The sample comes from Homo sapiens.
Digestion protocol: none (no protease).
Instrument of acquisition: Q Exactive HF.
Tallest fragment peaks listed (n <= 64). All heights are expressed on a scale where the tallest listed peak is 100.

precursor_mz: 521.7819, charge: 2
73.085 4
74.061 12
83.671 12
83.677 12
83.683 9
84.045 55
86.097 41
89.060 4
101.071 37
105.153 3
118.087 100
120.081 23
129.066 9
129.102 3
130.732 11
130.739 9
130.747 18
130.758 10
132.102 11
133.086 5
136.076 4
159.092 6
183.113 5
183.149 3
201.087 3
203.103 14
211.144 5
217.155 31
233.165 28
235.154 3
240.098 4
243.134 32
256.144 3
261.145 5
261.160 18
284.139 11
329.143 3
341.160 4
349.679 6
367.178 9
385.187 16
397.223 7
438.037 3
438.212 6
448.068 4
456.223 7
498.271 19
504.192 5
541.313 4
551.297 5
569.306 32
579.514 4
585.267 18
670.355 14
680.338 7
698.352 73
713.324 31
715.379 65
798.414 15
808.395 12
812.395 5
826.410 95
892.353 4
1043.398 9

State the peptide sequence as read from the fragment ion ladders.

Neutral precursor mass: 1041.549 Da, from m/z 521.7819 at charge 2+.

b ladder (N-terminus first), start = proton (1.007):
b2 211.144: +210.137 = possibly L/I + P
b3 397.223: +186.079 = W
b4 498.271: +101.048 = T
b5 569.306: +71.035 = A
b6 698.352: +129.046 = E
b7 826.410: +128.058 = Q
From the final b ion to the whole peptide (MH+ minus water): 198.14 = possibly V + V

Reading, N- to C-terminus: [gap 210.137]WTAEQ[gap 198.14] (unresolved stretches are given as masses).

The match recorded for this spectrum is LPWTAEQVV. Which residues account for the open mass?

LP weighs 210.137, for the gap of 210.137.
VV weighs 198.137, for the gap of 198.14.
Total: 1041.549 Da calculated, 1041.549 Da from the precursor.

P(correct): 99%
Fragment matches:
- T immonium, 74.061
- E-H2O immonium, 84.045
- L/I immonium, 86.097
- Q immonium, 101.071
- y1, 118.087
- W immonium, 159.092
- a2, 183.149
- AE internal, 201.087
- b2, 211.144
- y2, 217.155
- PW-CO internal, 256.144
- PW internal, 284.139
- AEQ internal, 329.143
- PWT-H2O internal, 367.178
- PWT internal, 385.187
- b3, 397.223
- PWTA internal, 456.223
- b4, 498.271
- a5, 541.313
- b5-H2O, 551.297
- b5, 569.306
- PWTAE internal, 585.267
- a6, 670.355
- b6-H2O, 680.338
- b6, 698.352
- PWTAEQ internal, 713.324
- a7, 798.414
- b7-H2O, 808.395
- b7, 826.410